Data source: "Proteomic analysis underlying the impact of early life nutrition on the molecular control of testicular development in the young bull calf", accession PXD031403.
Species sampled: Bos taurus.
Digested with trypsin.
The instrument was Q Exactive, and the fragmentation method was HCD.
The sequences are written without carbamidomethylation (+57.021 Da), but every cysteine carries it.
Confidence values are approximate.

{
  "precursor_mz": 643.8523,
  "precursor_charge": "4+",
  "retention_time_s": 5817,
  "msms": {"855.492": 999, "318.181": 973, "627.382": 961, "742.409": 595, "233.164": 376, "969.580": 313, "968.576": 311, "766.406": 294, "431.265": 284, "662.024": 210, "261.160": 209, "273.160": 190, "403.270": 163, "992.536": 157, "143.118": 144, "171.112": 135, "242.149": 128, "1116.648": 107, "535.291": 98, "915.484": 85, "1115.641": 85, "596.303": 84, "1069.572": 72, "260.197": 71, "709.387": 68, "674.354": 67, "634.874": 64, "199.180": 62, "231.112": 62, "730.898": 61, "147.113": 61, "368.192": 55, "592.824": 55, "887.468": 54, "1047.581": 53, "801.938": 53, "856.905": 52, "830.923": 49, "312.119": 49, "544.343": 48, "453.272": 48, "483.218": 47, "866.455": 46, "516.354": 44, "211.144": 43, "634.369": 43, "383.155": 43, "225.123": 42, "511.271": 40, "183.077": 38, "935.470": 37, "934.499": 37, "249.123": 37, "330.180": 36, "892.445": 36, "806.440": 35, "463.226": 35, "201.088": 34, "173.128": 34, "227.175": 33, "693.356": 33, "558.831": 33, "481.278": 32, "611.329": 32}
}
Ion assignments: 1069.57 y9; 535.29 y9++; 766.41 y13++; 511.27 y13+++; 830.92 y14++ +E; 887.47 y15++ +L; 992.54 y17++ +PL; 662.02 y17+++; 242.15 b2 +IQ; 225.12 b2-NH3
Sequence: IQFTVPLLEPHLDPEAAEQIRR, high
Modifications: none | Theoretical neutral mass: 2571.3809 Da | Intensity explained: 13% | Bonds covered: 6 of 21 | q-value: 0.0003 | Observed mass: 2571.380 Da | Residues whose order the peaks leave open: I1-Q2, F3-V5, P6-L7, P10-D13, P14-R22
Further peaks fit a co-eluting peptide: GLFIIDPNGVIK, charge 2, m/z 643.38; its peaks: 147.11 y1; 171.11 b2; 260.20 y2; 318.18 b3; 431.27 b4; 627.38 y6; 742.41 y7; 855.49 y8; 968.58 y9; 1115.64 y10